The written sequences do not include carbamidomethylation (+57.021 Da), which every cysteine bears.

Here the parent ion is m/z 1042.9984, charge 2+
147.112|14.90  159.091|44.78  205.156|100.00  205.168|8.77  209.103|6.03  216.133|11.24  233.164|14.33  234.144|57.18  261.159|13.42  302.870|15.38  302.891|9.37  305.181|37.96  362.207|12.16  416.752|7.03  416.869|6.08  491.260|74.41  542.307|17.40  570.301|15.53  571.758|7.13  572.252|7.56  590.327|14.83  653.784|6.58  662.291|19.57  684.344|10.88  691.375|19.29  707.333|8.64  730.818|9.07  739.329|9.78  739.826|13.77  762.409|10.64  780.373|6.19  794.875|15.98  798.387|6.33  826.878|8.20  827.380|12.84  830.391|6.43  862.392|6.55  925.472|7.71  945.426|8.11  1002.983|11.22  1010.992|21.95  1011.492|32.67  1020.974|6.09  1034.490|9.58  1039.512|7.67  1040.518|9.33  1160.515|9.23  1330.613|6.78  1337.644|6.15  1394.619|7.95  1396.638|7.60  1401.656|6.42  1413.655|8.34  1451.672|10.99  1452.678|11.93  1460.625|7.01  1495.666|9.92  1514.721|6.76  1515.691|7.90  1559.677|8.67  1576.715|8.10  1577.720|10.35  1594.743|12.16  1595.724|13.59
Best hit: LFTAHNNM[Oxidation]TNYATVWASK
Match confidence: 0.99
Molecular formula: C93H137N25O28S; Explained intensity: 73%; Backbone bonds with an ion: 16 of 17; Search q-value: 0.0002; Protein match: ATP-dependent RNA helicase A (Dhx9, O70133); Residues: 740-757; Neutral mass: 2083.982 Da; Order not shown by the fragments: L1-F2
Annotated peaks:
y4 491.260
y2 234.144
imm(W) 159.091
y3 305.181
parent-CH4SO++ iso1 1011.492
parent-CH4SO++ 1010.992
b11++ 662.291
y6 691.375
a5 542.307
y14-CH4SO++ 794.875
b5 570.301
y1 147.112
y5 590.327
a2 233.164
b13-NH3++ 739.826
b2 261.159
y14++ iso1 827.380
b3 362.207
b14 1594.743
y2-H2O 216.133
b6 684.344
y7 762.409
b14-NH3 1577.720
b13 1495.666
b13-H2O++ 739.329
parent-NH3++ 1034.490
y9 iso1 1040.518
b10 1160.515
y14++ 826.878
b8 945.426
b14-H2O 1576.715
b12 1394.619
y13 1515.691
y8 925.472
y9 1039.512
b10-NH3++ 572.252
b10-H2O++ 571.758
b12-CH4SO 1330.613
b11-NH3++ 653.784
y15++ 862.392
y15-CH4SO++ 830.391
y12 1401.656
b7 798.387
b7-H2O 780.373
y12-CH4SO 1337.644
int AH 209.103

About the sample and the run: Sample: Mus musculus. Digested with trypsin. Fragmentation was carried out by HCD, with Q Exactive as the instrument.